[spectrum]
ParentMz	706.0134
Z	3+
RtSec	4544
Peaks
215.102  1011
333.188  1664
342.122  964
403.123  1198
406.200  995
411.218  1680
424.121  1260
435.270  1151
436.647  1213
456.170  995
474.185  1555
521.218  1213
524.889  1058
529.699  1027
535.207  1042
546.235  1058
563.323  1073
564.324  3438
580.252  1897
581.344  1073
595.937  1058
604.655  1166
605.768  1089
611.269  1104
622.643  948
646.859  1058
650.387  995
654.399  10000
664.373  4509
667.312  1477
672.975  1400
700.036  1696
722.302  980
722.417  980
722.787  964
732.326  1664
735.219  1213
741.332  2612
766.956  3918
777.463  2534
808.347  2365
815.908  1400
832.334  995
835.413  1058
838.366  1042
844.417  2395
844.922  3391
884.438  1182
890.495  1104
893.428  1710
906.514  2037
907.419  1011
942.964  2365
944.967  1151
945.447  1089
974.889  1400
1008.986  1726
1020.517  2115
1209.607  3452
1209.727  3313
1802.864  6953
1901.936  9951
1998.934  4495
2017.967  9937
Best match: VDVDGNGHISTDELTQLFR - secure, 99%
Calculated monoisotopic mass: 2115.0233 Da
Mass error: -2.3 ppm
Share of listed intensity explained: 39%
Backbone bonds with an ion: 11 of 18
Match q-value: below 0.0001
Measured neutral mass: 2115.018 Da
Residues the ladder does not order: N6-I9, S10-D12, L17-R19
Matched peaks:
215.102	b2
435.270	y3
563.323	y4
605.768	b12++
664.373	y5
777.463	y6
815.908	y14++
835.413	y15-H2O++
844.417	y15++
844.922	y15++ iso1
893.428	y16-NH3++
906.514	y7
907.419	b9
942.964	y17-NH3++
1008.986	y18++
1209.607	y10
1802.864	y16
1901.936	y17
1998.934	y18-H2O

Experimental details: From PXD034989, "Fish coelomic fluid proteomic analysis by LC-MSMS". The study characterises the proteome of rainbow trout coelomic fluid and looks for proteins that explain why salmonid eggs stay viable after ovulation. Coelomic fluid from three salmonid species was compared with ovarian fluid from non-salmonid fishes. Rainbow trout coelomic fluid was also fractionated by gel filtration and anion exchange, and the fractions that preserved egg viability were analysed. Proteins were subjected to digestion with trypsin. Measured on timsTOF Pro.